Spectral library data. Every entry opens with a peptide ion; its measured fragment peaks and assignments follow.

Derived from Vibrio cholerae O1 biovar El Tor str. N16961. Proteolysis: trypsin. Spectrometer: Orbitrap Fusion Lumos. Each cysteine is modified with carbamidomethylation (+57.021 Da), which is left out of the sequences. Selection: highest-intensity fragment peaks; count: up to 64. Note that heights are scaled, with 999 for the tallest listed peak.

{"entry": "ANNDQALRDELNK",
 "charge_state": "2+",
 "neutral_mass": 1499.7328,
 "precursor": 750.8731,
 "mz_array": [100.866, 101.071, 110.071, 111.784, 129.103, 130.086, 136.075, 147.113, 160.051, 169.061, 173.129, 175.118, 178.362, 186.087, 199.106, 209.104, 226.118, 261.155, 374.239, 412.957, 485.882, 503.282, 506.244, 533.276, 549.321, 572.271, 593.309, 601.306, 650.312, 657.317, 710.842, 715.352, 720.338, 720.844, 721.857, 728.371, 733.852, 742.356, 742.858, 743.370, 756.386, 757.056, 774.408, 789.410, 833.411, 904.447, 927.458, 941.491, 958.528, 998.460, 1069.576, 1086.571, 1087.593, 1100.504, 1127.515, 1167.040, 1240.585, 1241.571, 1354.634, 1355.621],
 "intensity_array": [68, 101, 266, 76, 883, 224, 157, 511, 87, 176, 119, 269, 200, 312, 118, 157, 280, 335, 151, 110, 107, 167, 127, 349, 119, 117, 999, 139, 129, 138, 112, 277, 158, 161, 138, 133, 190, 323, 387, 160, 188, 164, 153, 222, 126, 216, 139, 218, 169, 281, 193, 163, 145, 161, 417, 125, 330, 212, 227, 332],
 "annotation": ["", "Imm-Q", "", "", "y(1)-H2O", "y(1)-NH3", "", "y(1)", "", "b(2)-NH3", "", "", "", "b(2)", "", "", "", "y(2)", "y(3)", "", "", "y(4)", "", "", "", "", "", "y(10) 2+", "", "", "", "y(12) 2+", "", "", "", "", "", "precursor-NH3 2+", "precursor-NH3 2+ isotope", "", "", "", "y(6)", "", "", "", "", "y(8)-NH3", "y(8)", "b(9)", "y(9)-NH3", "", "", "", "b(10)", "", "b(11)", "", "b(12)", ""]}
Match confidence: almost certain

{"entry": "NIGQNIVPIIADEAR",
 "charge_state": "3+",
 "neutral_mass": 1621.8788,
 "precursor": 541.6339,
 "mz_array": [110.072, 120.081, 129.103, 136.076, 143.118, 147.048, 147.113, 171.113, 175.119, 183.150, 185.165, 187.072, 197.129, 199.181, 200.140, 211.144, 213.160, 215.140, 227.175, 228.135, 242.150, 274.188, 286.141, 288.203, 300.159, 306.677, 329.145, 343.161, 354.204, 357.177, 357.251, 384.236, 385.218, 402.247, 417.247, 425.239, 428.203, 442.746, 456.247, 506.729, 515.331, 516.320, 520.726, 527.254, 561.264, 569.249, 611.797, 623.321, 625.795, 628.415, 629.400, 640.342, 674.348, 691.317, 719.826, 722.386, 728.468, 755.359, 769.360, 799.505, 884.486, 903.385, 914.532, 1040.447],
 "intensity_array": [140, 198, 107, 152, 550, 225, 77, 226, 307, 218, 124, 116, 89, 205, 181, 159, 95, 90, 109, 114, 187, 134, 420, 185, 89, 73, 81, 100, 85, 316, 108, 73, 133, 705, 151, 118, 116, 89, 123, 72, 854, 453, 288, 141, 174, 111, 330, 73, 275, 251, 999, 145, 280, 146, 806, 74, 499, 247, 224, 303, 792, 101, 960, 322],
 "annotation": ["", "", "", "", "", "", "", "", "y(1)", "", "", "", "", "", "a(2)", "", "", "", "", "b(2)", "", "", "", "", "", "", "", "", "", "", "", "", "y(7)-H2O 2+", "", "", "", "", "y(8) 2+", "", "", "", "", "", "b(5)", "y(5)", "", "", "b(6)-NH3", "", "", "", "b(6)", "y(6)", "", "", "b(7)-NH3", "", "", "", "", "y(8)", "", "", ""]}
Match confidence: almost certain

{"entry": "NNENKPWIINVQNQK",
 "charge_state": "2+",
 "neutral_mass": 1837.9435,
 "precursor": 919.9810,
 "mz_array": [129.103, 147.113, 184.072, 209.092, 212.066, 226.083, 226.119, 228.135, 229.093, 243.112, 243.146, 244.092, 257.160, 258.144, 275.172, 284.139, 324.083, 337.151, 341.110, 342.177, 354.178, 355.163, 358.136, 372.189, 389.215, 397.223, 410.129, 438.128, 455.152, 472.179, 499.260, 500.247, 510.310, 517.273, 549.199, 566.223, 583.249, 584.266, 600.278, 616.346, 624.350, 677.327, 697.335, 713.362, 723.422, 730.384, 734.348, 821.378, 826.439, 843.471, 851.481, 911.463, 911.971, 934.458, 956.557, 996.491, 1047.540, 1093.570, 1109.565, 1142.629, 1143.629, 1222.654, 1223.648, 1239.686],
 "intensity_array": [394, 91, 105, 85, 161, 113, 205, 102, 465, 115, 249, 91, 79, 161, 84, 201, 69, 194, 174, 72, 92, 121, 391, 144, 305, 224, 80, 60, 120, 183, 115, 220, 97, 213, 60, 71, 113, 70, 70, 121, 89, 88, 60, 113, 156, 372, 124, 231, 75, 328, 62, 62, 118, 131, 149, 119, 65, 85, 66, 66, 68, 185, 193, 999],
 "annotation": ["y(1)-H2O", "y(1)", "", "", "b(2)-NH3", "internal-NE-H2O", "", "internal-IN", "b(2)", "", "internal-NK", "internal-NE", "y(2)-H2O", "y(2)-NH3", "y(2)", "internal-PW", "", "", "b(3)-NH3", "internal-NVQ", "", "", "b(3)", "y(3)-NH3", "y(3)", "internal-PWI", "", "", "b(4)-NH3", "b(4)", "y(4)-H2O", "y(4)-NH3", "internal-PWII", "y(4)", "", "", "b(5)-NH3", "", "b(5)", "y(5)", "internal-PWIIN", "", "", "y(6)-NH3", "internal-PWIINV", "y(6)", "", "", "y(7)-NH3", "y(7)", "", "precursor-NH3 2+", "precursor-NH3 2+ isotope", "", "y(8)", "b(8)", "", "", "b(9)", "y(9)", "y(9) isotope", "y(10)-NH3", "y(10)-NH3 isotope", "y(10)"]}
Match confidence: almost certain

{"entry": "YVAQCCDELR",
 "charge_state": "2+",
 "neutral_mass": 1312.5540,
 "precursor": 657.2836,
 "mz_array": [101.071, 110.071, 129.102, 130.086, 136.076, 143.118, 147.113, 171.113, 175.119, 183.077, 183.113, 187.108, 200.103, 200.140, 215.139, 218.150, 223.108, 228.134, 230.115, 233.164, 234.145, 235.144, 263.139, 263.171, 288.203, 305.182, 311.171, 334.177, 351.203, 360.134, 417.247, 426.672, 481.694, 490.698, 508.700, 517.706, 526.221, 532.272, 544.272, 625.301, 648.323, 648.834, 692.303, 697.851, 704.345, 757.397, 808.475, 835.306, 852.334, 856.470, 882.428, 953.442, 960.436, 962.380, 963.368, 980.392, 984.544, 1016.387, 1017.402, 1034.402, 1051.430, 1053.468, 1087.544, 1150.496],
 "intensity_array": [26, 36, 56, 24, 456, 19, 46, 20, 99, 57, 24, 19, 97, 30, 18, 16, 20, 23, 20, 25, 24, 764, 299, 19, 110, 26, 18, 45, 18, 19, 77, 33, 81, 23, 40, 27, 30, 62, 18, 25, 15, 63, 161, 25, 17, 23, 17, 26, 522, 22, 20, 24, 16, 31, 128, 238, 20, 46, 27, 40, 999, 18, 42, 61],
 "annotation": ["Imm-Q", "", "", "", "Imm-Y", "internal-VA-CO", "", "internal-VA", "y(1)", "", "", "", "internal-AQ", "", "", "", "", "", "", "", "", "a(2)", "b(2)", "", "y(2)", "", "", "b(3)", "", "internal-AQC", "y(3)", "y(6) 2+", "y(7)-H2O 2+", "y(7) 2+", "", "y(8)-NH3 2+", "y(8) 2+", "y(4)", "", "", "", "", "y(5)", "", "", "", "", "y(6)-NH3", "y(6)", "", "", "", "", "y(7)-H2O", "y(7)-NH3", "y(7)", "", "", "", "y(8)-NH3", "y(8)", "", "", "y(9)"]}
Match confidence: almost certain